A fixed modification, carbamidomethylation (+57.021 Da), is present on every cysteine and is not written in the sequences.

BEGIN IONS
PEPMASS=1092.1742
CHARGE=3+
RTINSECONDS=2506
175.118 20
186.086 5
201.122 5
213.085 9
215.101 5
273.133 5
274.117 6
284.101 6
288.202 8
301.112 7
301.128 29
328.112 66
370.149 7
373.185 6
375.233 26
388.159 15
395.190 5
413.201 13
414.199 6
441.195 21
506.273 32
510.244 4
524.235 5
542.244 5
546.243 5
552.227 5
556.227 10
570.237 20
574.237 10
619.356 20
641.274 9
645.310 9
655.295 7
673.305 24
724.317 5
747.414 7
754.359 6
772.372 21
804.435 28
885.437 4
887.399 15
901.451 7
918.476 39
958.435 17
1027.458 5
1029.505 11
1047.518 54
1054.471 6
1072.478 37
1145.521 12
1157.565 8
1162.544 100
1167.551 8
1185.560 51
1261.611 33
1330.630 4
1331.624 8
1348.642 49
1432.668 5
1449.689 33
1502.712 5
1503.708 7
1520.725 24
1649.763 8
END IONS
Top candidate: YHSWVVDANLPDDLEATSVDENGQIMSLR
Confidence in the match: 99%
Modifications: none
Calculated mass: 3273.5248 Da
Mass error: -7.3 ppm
Matched intensity: 95%
Cleavages seen: 24 of 28
Protein match: Anthranilate synthase, component II (Fjoh_4892, A5FA85)
Residues: 129-157
Organism: Flavobacterium johnsoniae
Order taken from the database: Y1-H2, P11-L14
Peaks accounted for: 175.118 y1, 288.202 y2, 375.233 y3, 506.273 y4, 619.356 y5, 747.414 y6, 804.435 y7, 918.476 y8, 1047.518 y9, 1162.544 y10, 1261.611 y11, 1348.642 y12, 1449.689 y13, 1520.725 y14, 1649.763 y15, 301.128 b2, 388.159 b3, 574.237 b4, 673.305 b5, 772.372 b6, 887.399 b7, 958.435 b8, 1072.478 b9, 1185.560 b10, 901.451 y8-NH3, 1029.505 y9-H2O, 1145.521 y10-NH3, 1330.630 y12-H2O, 1331.624 y12-NH3, 1432.668 y13-NH3, 1502.712 y14-H2O, 1503.708 y14-NH3, 370.149 b3-H2O, 556.227 b4-H2O, 655.295 b5-H2O, 754.359 b6-H2O, 1054.471 b9-H2O, 1167.551 b10-H2O, 273.133 a2, 546.243 a4, 645.310 a5, 1157.565 a10, 186.086 internal AN, 201.122 internal SL, 213.085 internal PD, 215.101 internal VD, 274.117 internal SW, 301.112 internal DAN, 328.112 internal PDD, 373.185 internal SWV, 414.199 internal DANL, 441.195 internal LPDD, 510.244 internal HSWV, 570.237 internal PDDLE, 641.274 internal PDDLEA

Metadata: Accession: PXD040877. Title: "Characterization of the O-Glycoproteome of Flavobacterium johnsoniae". The sample was prepared from Flavobacterium johnsoniae UW101. Recorded for this sample: strain: UW101; material: soluble fraction; extract: SDS-PAGE gel bands, trypsin digest. Proteins were subjected to digestion with trypsin. Spectra from Orbitrap Fusion Lumos.